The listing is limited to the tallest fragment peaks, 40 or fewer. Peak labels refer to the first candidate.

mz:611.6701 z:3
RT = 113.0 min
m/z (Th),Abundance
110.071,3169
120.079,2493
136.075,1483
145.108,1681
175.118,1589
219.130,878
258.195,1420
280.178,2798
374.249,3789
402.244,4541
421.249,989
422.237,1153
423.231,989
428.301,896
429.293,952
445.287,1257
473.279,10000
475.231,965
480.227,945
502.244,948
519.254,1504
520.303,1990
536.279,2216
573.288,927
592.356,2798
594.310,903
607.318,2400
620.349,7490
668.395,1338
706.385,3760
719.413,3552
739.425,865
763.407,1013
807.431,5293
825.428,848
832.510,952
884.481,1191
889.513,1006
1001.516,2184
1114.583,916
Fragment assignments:
175.118  y1 +R
536.279  y4 +PTY
607.318  y5 +A
706.385  y6 +V
807.431  y7 +T
1001.516  y9 +GH
1114.583  y10 +L
402.244  b3 +[iTRAQ4plex]-SGL
473.279  b4 +A
620.349  b5 +F
719.413  b6 +V
832.510  b7 +L
889.513  b8 +G
519.254  y4-NH3
739.425  b14-H2O++
374.249  a3
445.287  a4
592.356  a5
110.071  immonium H
120.079  immonium F
136.075  immonium Y
145.108  tag ion
Match: [iTRAQ4plex]-SGLAFVLGHTVAPTYR (99%)
Modified residues: an iTRAQ 4-plex tag on the N-terminus
Molecular formula: C82[13C]3H133N22[15N]O22
Explained intensity: 75%
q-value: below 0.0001
From protein: Outer membrane protein assembly factor BamC (DN052_08340, A0A2W1K378)
Neutral mass: 1831.988 Da
Order taken from the database: S1-L3, P13-Y15

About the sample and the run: The material is from Acidithiobacillus ferrooxidans ATCC 53993. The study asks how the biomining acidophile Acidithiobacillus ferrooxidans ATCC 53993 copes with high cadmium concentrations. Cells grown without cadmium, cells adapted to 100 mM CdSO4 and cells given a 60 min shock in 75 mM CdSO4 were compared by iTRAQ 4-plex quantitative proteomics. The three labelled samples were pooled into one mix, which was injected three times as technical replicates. Conditions of this sample: strain: ATCC 53993; material: cells; itraq mix: control (114), adapted to 100 mM CdSO4 (115), 60 min shock in 75 mM CdSO4 (116). Cleaved with trypsin. The peptides were measured on TripleTOF 5600.